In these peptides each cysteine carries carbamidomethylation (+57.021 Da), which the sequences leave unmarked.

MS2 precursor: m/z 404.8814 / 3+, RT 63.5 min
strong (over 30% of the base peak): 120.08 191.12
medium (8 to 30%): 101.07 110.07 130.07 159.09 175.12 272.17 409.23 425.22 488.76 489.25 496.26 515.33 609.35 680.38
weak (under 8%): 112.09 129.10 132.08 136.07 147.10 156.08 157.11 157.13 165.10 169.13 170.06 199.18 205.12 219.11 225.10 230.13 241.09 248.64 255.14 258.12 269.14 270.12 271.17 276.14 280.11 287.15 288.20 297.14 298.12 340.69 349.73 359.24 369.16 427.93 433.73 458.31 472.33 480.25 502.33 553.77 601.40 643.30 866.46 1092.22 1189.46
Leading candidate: AFQWALSHPR - firm, 99%
Molecular formula: C57H81N17O13 | Calculated monoisotopic mass: 1211.6200 Da | Cleavages seen: 8 of 9 | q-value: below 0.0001 | Observed mass: 1211.622 Da
Fragment assignments:
ion	m/z
immonium Q	101.07
immonium H	110.07
immonium R-NH3	112.09
immonium F	120.08
y1-H2O+	157.11
immonium W	159.09
y1+	175.12
a2+	191.12
y3++	205.12
b2+	219.11
int(WA-CO)	230.13
y4++	248.64
y2-NH3+	255.14
int(WA)	258.12
y2+	272.17
int(FQ)	276.14
y6++	340.69
y3+	409.23
y7-NH3++	425.22
y7++	433.73
y8-H2O++	488.76
y8-NH3++	489.25
y4+	496.26
y5+	609.35
y6+	680.38
y7+	866.46

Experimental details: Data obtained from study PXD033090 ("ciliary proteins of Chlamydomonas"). Material from Chlamydomonas reinhardtii was analysed. Recorded for this sample: strain: 21gr (CC-1690, mt+); genotype: wild type; material: cilia. Digestion was done with trypsin. MS/MS on Q Exactive HF, fragmentation by HCD.